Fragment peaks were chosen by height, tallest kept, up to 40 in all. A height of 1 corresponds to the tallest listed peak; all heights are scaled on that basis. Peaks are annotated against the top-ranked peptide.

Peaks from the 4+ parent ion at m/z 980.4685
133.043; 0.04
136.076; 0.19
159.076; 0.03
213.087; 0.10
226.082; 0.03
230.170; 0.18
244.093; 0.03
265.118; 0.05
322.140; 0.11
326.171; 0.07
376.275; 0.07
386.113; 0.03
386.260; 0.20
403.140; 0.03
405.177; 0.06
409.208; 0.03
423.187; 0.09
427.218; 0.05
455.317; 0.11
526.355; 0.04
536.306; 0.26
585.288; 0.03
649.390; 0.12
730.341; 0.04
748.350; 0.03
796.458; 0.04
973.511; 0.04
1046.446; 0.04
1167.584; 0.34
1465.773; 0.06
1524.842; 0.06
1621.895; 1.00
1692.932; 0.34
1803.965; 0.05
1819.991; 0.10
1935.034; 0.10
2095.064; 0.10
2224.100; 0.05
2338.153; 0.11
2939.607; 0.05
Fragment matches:
- 1621.90: y9
- 1692.93: y10
- 1167.58: y7
- 536.31: y2
- 136.08: Y immonium
- 230.17: tag ion
- 649.39: y3
- 455.32: PK(tmt) internal
- 322.14: b3
- 2338.15: y15
- 2095.06: y13
- 213.09: PD internal
- 1935.03: y12
- 423.19: b4
- 376.28: y1
- 326.17: PDI internal
- 405.18: b4-H2O
- 1524.84: y8
- 1803.97: y11-NH3
- 2224.10: y14
- 265.12: YT internal
- 427.22: TPDI internal
- 730.34: b7-H2O
- 526.36: APK(tmt) internal
- 973.51: PK(tmt)PC(cam)NF internal
- 133.04: C(cam) immonium
- 796.46: y4
- 748.35: b7
- 244.09: NE internal
- 403.14: C(cam)NQ internal
- 159.08: b2
- 226.08: NE-H2O internal
- 585.29: PDITGT internal
Hits:
- TGYTPDITGTSC(cam)VDLNEC(cam)NQAPK(tmt)PC(cam)NFIC(cam)K(tmt) (99%)
Mods: carbamidomethylation on C12, carbamidomethylation on C18, a TMT 6/10/11-plex tag on K23, carbamidomethylation on C25, carbamidomethylation on C29 and a TMT 6/10/11-plex tag on K30
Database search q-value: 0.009
Taxon: Homo sapiens
Precursor neutral mass: 3917.845 Da
Order taken from the database: T1-G2, P5-I7, T8-L15, N19-Q20, P24-N26

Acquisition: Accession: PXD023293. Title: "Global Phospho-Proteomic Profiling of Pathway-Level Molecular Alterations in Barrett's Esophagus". The analysed material came from Homo sapiens. The sample: material: esophageal biopsy; multiplexed: Barrett's esophagus, paired adjacent normal and non-Barrett's control biopsies. Proteolysis: trypsin. The measurements were made on Q Exactive HF-X. Fragment m/z values are singly charged equivalents where a charge could be assigned, and as recorded otherwise.